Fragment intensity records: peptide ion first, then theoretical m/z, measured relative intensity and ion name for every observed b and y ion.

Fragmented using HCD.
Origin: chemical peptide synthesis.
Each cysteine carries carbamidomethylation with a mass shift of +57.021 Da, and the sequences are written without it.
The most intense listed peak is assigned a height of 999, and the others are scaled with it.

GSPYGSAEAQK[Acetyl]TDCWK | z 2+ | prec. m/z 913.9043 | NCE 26
147.113 10 y(1)
242.114 20 b(3)
333.192 20 y(2)
405.177 50 b(4)
462.198 30 b(5)
493.223 50 y(3)
549.230 20 b(6)
608.250 60 y(4)
620.267 20 b(7)
709.297 110 y(5)
711.820 30 y(12)^2
793.351 20 y(13)^2
820.347 20 b(9)
841.878 999 y(14)^2
879.403 120 y(6)
885.394 10 y(15)^2
948.406 10 b(10)
1007.461 100 y(7)
1078.499 220 y(8)
1118.511 20 b(11)
1207.541 180 y(9)
1278.578 160 y(10)
1365.610 120 y(11)
1422.632 220 y(12)
1585.695 40 y(13)

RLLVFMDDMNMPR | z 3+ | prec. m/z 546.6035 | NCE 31
175.119 90 y(1)
272.172 320 y(2)
383.277 150 b(3)
403.212 200 y(3)
482.345 729 b(4)
517.255 589 y(4)
629.413 999 b(5)
648.296 280 y(5)
760.454 110 b(6)
763.323 290 y(6)
875.481 110 b(7)
878.349 539 y(7)
990.508 350 b(8)
1009.390 130 y(8)
1121.548 30 b(9)
1235.591 30 b(10)

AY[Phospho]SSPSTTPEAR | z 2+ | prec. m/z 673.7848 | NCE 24
175.119 30 y(1)
246.156 50 y(2)
315.074 420 b(2)
402.106 220 b(3)
429.719 70 y(8)^2
472.251 470 y(4)
489.138 450 b(4)
516.751 10 y(10)^2
573.299 190 y(5)
586.191 20 b(5)
638.266 20 y(11)^2
761.379 90 y(7)
774.271 50 b(7)
858.432 999 y(8)
875.318 90 b(8)
945.464 160 y(9)
1032.496 290 y(10)
1101.414 10 b(10)
1172.451 10 b(11)